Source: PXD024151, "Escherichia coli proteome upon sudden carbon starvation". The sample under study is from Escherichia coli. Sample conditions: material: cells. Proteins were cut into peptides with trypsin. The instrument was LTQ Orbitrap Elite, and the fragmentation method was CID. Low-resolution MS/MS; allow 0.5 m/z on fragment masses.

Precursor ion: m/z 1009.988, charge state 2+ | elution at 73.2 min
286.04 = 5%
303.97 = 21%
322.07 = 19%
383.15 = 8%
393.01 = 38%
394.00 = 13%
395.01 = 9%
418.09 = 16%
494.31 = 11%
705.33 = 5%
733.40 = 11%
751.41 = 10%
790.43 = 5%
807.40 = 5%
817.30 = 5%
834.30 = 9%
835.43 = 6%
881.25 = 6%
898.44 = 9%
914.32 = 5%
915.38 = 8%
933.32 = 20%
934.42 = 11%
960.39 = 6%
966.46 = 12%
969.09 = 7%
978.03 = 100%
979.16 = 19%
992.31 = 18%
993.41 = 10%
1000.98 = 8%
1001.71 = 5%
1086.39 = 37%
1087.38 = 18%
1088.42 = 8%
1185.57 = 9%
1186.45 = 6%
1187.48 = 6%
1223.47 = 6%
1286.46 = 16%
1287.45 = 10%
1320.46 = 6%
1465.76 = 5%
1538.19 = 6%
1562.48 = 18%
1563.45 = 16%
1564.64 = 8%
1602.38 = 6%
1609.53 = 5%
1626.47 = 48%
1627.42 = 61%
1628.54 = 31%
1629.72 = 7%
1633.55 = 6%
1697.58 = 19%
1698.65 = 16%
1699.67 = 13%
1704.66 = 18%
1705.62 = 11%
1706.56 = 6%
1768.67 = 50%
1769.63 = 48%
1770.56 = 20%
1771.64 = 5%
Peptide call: HIAAPNETVSTM[Oxidation]GFEAATR (99%)
Formula: C85H135N25O30S
Monoisotopic mass: 2017.9527 Da
Backbone bonds with an ion: 9 of 18
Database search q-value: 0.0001
Protein's organism: Escherichia coli
Fragment matches:
286.04 = 5% [n/a]
303.97 = 21% [b3-H2O+]
322.07 = 19% [b3+]
383.15 = 8% [n/a]
393.01 = 38% [b4+]
394.00 = 13% [b4+ M+1]
395.01 = 9% [n/a]
418.09 = 16% [y4+]
494.31 = 11% [n/a]
705.33 = 5% [a7+]
733.40 = 11% [n/a]
751.41 = 10% [y7+]
790.43 = 5% [n/a]
807.40 = 5% [n/a]
817.30 = 5% [b8-NH3+]
834.30 = 9% [b8+]
835.43 = 6% [b8+ M+1]
881.25 = 6% [y8-NH3+]
898.44 = 9% [y8+]
914.32 = 5% [n/a]
915.38 = 8% [b9-H2O+]
933.32 = 20% [b9+]
934.42 = 11% [b9+ M+1]
960.39 = 6% [n/a]
966.46 = 12% [n/a]
969.09 = 7% [n/a]
978.03 = 100% [n/a]
979.16 = 19% [n/a]
992.31 = 18% [n/a]
993.41 = 10% [n/a]
1000.98 = 8% [prec-H2O++]
1001.71 = 5% [n/a]
1086.39 = 37% [y10+]
1087.38 = 18% [y10+ M+1]
1088.42 = 8% [n/a]
1185.57 = 9% [y11+]
1186.45 = 6% [y11+ M+1]
1187.48 = 6% [n/a]
1223.47 = 6% [n/a]
1286.46 = 16% [y12+]
1287.45 = 10% [y12+ M+1]
1320.46 = 6% [n/a]
1465.76 = 5% [n/a]
1538.19 = 6% [n/a]
1562.48 = 18% [n/a]
1563.45 = 16% [n/a]
1564.64 = 8% [n/a]
1602.38 = 6% [n/a]
1609.53 = 5% [y15-NH3+]
1626.47 = 48% [y15+]
1627.42 = 61% [n/a]
1628.54 = 31% [n/a]
1629.72 = 7% [n/a]
1633.55 = 6% [n/a]
1697.58 = 19% [y16+]
1698.65 = 16% [y16+ M+1]
1699.67 = 13% [n/a]
1704.66 = 18% [n/a]
1705.62 = 11% [n/a]
1706.56 = 6% [n/a]
1768.67 = 50% [y17+]
1769.63 = 48% [y17+ M+1]
1770.56 = 20% [n/a]
1771.64 = 5% [n/a]